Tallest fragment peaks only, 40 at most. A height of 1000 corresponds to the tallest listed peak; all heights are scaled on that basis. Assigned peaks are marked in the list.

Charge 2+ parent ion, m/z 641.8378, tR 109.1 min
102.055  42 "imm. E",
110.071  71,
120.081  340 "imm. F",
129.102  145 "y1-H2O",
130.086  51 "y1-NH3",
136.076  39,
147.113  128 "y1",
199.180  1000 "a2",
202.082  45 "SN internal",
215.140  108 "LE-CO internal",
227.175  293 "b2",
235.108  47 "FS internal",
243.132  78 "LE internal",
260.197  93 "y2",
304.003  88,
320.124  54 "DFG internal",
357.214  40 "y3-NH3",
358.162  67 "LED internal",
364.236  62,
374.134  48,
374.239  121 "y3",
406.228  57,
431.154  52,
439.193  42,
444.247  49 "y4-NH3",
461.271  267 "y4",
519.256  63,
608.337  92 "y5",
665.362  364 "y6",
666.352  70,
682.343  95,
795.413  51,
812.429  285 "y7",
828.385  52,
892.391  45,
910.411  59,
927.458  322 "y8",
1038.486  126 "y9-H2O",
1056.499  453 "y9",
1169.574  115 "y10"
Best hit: LLEDFGFSNIK, 99%
Mods: none; Share of listed intensity explained: 84%; Backbone bonds with an ion: 10 of 10; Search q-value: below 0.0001; Taxon: Helicobacter cinaedi

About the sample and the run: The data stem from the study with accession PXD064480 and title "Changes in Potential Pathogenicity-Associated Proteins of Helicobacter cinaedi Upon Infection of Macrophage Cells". The sample was sourced from Helicobacter cinaedi CCUG 18818 = ATCC BAA-847. Recorded for this sample: strain: ATCC BAA-847. Proteins were cut into peptides with trypsin. MS used: Q Exactive HF.